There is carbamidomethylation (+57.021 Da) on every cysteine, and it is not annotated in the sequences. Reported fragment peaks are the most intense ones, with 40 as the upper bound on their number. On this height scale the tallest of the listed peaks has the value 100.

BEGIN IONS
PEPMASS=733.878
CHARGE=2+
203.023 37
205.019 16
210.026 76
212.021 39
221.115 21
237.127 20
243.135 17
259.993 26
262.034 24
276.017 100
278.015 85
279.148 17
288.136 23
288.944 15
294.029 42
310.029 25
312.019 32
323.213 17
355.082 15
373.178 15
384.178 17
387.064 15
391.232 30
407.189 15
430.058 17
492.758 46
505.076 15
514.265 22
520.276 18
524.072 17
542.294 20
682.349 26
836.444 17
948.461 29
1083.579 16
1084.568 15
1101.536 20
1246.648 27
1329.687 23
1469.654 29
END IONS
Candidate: NLKDYVGPPVYTT - long shot
Neutral mass: 1465.741 Da
Assigned peaks: 221.115 [y2] | 384.178 [y3] | 492.758 [b9++] | 542.294 [b10++] | 1083.579 [b10] | 1246.648 [b11] | 1329.687 [b12-H2O]

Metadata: Organism(s): Saccharomyces cerevisiae. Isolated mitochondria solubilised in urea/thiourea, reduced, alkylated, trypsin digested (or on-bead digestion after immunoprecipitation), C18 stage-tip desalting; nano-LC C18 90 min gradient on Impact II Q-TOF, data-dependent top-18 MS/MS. Experimental condition: material: mitochondria. Digestion was done with trypsin. Data acquired on impact II. These are deconvoluted peaks, so an ion of higher charge, the precursor included, can appear at its 1+ m/z.